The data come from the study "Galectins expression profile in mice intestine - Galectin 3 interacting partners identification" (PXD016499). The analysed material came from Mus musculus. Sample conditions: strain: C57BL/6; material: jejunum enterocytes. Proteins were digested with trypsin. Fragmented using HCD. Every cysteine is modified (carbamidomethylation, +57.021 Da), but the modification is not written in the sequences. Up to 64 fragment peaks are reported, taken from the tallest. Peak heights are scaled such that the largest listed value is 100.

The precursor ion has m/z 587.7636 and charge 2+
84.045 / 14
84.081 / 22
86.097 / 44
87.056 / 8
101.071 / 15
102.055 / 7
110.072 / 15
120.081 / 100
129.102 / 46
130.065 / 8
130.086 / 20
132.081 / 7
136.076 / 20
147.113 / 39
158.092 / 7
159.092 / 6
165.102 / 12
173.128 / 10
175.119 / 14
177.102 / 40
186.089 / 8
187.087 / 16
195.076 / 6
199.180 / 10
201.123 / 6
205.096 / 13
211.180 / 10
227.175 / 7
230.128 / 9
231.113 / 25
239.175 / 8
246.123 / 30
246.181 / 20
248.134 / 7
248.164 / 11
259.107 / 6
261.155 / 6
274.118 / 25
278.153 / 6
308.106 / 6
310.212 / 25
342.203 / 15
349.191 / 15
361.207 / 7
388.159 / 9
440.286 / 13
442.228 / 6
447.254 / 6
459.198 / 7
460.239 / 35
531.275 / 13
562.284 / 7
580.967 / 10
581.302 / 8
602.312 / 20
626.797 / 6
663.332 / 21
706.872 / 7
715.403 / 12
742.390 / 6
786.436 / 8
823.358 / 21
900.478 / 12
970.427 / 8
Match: GFFCTDNSVK [confident]
Modified residues: only the fixed ones | Mass error: +0.2 ppm | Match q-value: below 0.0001 | Protein: Isoform 2 of Phospholipid phosphatase 1 (Plpp1, Q61469-2) | Measured neutral mass: 1173.513 Da | Residues whose order the peaks leave open: G1-F2, N7-S8
Assigned peaks: {"120.081": "immonium F", "129.102": "y1-H2O", "177.102": "a2", "147.113": "y1", "84.081": "immonium K-NH3", "823.358": "y7", "663.332": "y6", "246.181": "y2", "130.086": "y1-NH3", "187.087": "b2-H2O", "205.096": "b2", "970.427": "y8", "87.056": "immonium N", "562.284": "y5", "447.254": "y4"}